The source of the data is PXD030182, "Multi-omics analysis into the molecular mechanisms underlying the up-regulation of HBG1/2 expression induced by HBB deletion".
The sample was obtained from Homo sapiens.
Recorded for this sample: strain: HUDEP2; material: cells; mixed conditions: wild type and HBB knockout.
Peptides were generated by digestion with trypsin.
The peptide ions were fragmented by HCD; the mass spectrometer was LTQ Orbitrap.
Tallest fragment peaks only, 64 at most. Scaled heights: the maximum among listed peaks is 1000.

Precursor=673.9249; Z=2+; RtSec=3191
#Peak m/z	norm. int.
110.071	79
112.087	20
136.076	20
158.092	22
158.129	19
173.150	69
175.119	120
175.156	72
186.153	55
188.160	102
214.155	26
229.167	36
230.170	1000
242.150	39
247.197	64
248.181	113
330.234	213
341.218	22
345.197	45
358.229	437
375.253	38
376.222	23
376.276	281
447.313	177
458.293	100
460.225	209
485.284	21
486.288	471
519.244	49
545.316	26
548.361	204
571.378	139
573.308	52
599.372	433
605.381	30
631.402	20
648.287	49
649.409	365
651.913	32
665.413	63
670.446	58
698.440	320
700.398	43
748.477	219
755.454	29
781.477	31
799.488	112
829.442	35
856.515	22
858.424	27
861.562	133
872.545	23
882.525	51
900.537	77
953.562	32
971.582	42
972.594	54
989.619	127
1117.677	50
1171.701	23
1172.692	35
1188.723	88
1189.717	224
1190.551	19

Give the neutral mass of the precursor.
Using (m/z − 1.00728) × 2, the mass is 1345.835 Da.

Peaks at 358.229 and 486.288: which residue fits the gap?
The peaks are 128.059 apart, matching glutamine (Q) with residue mass 128.059.

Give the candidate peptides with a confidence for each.
(tmt)-QQLVTTAK(tmt) (99%)

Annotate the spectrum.
214.155 -> int. QL-CO; 230.170 -> cleaved tag; 242.150 -> int. QL; 330.234 -> a1; 341.218 -> int. QLV; 358.229 -> b1; 376.276 -> y1; 447.313 -> y2; 458.293 -> a2; 486.288 -> b2; 548.361 -> y3; 571.378 -> a3; 599.372 -> b3; 631.402 -> y4-H2O; 649.409 -> y4; 665.413 -> precursor-NH3^2; 670.446 -> a4; 698.440 -> b4; 748.477 -> y5; 781.477 -> b5-H2O; 799.488 -> b5; 861.562 -> y6; 872.545 -> a6; 882.525 -> b6-H2O; 900.537 -> b6; 953.562 -> b7-H2O; 971.582 -> b7; 972.594 -> y7-NH3; 989.619 -> y7

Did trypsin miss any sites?
Zero.

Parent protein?
Probable helicase with zinc finger domain (HELZ, P42694), residues 397 to 404.

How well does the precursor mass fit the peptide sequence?
Using the theoretical m/z of 673.9240, one obtains an error of +1.3 ppm.

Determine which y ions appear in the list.
y1, y2, y3, y4, y5, y6 and y7.